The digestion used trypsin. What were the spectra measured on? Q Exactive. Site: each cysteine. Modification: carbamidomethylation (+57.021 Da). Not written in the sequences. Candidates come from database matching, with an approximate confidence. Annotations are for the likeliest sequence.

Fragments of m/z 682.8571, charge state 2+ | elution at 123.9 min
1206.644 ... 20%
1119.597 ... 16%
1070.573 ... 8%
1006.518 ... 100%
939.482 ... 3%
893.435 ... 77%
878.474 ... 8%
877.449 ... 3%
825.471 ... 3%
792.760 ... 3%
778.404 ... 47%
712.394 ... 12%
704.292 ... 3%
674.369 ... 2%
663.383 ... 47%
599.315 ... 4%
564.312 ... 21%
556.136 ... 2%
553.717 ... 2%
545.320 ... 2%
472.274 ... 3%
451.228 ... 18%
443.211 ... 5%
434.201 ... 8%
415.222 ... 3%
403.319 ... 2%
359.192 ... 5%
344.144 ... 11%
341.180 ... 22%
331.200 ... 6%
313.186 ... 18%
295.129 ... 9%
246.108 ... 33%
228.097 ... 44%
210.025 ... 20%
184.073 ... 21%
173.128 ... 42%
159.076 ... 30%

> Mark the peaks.
295.129 y2; 451.228 y3; 564.312 y4; 663.383 y5; 778.404 y6; 893.435 y7; 1006.518 y8; 1119.597 y9; 1206.644 y10; 159.076 b2; 246.108 b3; 359.192 b4; 472.274 b5; 1070.573 b10; 434.201 y3-NH3; 228.097 b3-H2O; 341.180 b4-H2O; 344.144 internal-LDD; 443.211 internal-LDDV

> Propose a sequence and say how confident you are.
SASILDDVLRFE
Confidence: 0.99

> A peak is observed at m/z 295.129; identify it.
m/z 295.129 is due to y2, that is, the last 2 residues (FE), charge 1+.